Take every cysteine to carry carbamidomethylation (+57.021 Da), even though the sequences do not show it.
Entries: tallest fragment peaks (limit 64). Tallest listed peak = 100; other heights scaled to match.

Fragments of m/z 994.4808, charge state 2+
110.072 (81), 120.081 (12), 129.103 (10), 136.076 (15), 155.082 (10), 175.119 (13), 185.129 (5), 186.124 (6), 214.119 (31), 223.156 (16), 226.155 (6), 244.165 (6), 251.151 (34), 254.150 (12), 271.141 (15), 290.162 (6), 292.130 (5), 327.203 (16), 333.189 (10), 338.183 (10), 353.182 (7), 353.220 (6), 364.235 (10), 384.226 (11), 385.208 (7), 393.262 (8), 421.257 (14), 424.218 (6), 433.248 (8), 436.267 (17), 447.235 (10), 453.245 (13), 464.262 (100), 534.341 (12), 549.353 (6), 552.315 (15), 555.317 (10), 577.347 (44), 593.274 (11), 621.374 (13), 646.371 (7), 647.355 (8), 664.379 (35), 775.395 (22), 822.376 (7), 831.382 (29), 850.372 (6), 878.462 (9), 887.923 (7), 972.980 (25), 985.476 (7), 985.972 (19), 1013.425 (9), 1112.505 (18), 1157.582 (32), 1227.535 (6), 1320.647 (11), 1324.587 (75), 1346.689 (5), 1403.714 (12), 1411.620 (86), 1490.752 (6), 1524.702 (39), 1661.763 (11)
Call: [Carbamyl]-GILHLSPDVYQEMEASR
P(correct): 99%
Modifications: carbamylation on the N-terminus
Chemical formula: C85H134N24O29S
Monoisotopic mass: 1986.9469 Da
Precursor mass error: +0.1 ppm
Explained intensity: 68%
Bonds covered: 11 of 16
From protein: Double-stranded RNA-binding protein Staufen homolog 2 (STAU2, Q9NUL3)
Species: Homo sapiens
Observed mass: 1986.947 Da
Order taken from the database: G1-I2, V9-Y10, Q11-E12, M13-E14, A15-S16
Ion assignments: y1 175.12, y3 333.19, y5 593.27, y7 850.37, y9 1112.51, y10 1227.54, y11 1324.59, y12 1411.62, y13 1524.70, y14 1661.76, y14(2+) 831.38, y15(2+) 887.92, b2 214.12, b3 327.20, b4 464.26, b5 577.35, b6 664.38, y14-H2O(2+) 822.38, b6-H2O 646.37, a2 186.12, a4 436.27, a5 549.35, parent-H2O(2+) 985.48, parent-NH3(2+) 985.97, LH-CO internal 223.16, LH internal 251.15, YQ internal 292.13, HLS internal 338.18, ILH internal 364.24, H immonium 110.07, Y immonium 136.08

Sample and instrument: Organism: Homo sapiens. Sample conditions: material: cell line; strain: SNU119. Protease used: trypsin. Fragmented by HCD.